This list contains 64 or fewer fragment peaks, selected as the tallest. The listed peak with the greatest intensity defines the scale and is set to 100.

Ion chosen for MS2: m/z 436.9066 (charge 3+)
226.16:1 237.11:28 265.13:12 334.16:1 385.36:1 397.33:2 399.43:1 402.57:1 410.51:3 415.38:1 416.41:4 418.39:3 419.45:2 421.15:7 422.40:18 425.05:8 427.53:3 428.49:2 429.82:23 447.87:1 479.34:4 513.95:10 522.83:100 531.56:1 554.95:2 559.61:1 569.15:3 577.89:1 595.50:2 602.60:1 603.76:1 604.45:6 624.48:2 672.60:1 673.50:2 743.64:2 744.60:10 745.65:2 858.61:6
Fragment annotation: y9++ at 522.83, a2 at 237.11, y7++ at 429.82, b2 at 265.13, y6-NH3 at 744.60, y7 at 858.61, y10++ at 604.45, y8++ at 479.34, y3 at 397.33, y10-H2O++ at 595.50, y6-NH3 isotope at 745.65
Top hit: TYSVPNHIIEK(+8)
Assignment confidence: 99%
Other possibilities: none in contention
Chemical formula: C53[13C]6H93N13[15N]2O18; Monoisotopic mass: 1307.6965 Da; Backbone bonds with an ion: 5 of 10; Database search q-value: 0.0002; Source protein: Probable transcriptional regulatory protein NWMN_0638 (NWMN_0638, A6QEX8); Organism: Staphylococcus aureus; Residues the ladder does not order: P5-I8, I9-K11

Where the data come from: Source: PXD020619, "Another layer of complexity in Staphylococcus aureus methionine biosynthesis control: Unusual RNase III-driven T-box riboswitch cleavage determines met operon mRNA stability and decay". The sample was sourced from Staphylococcus aureus subsp. aureus str. Newman. Digestion of the proteins employed trypsin. Spectra were acquired by CID fragmentation. Fragment tolerance: 0.5 m/z.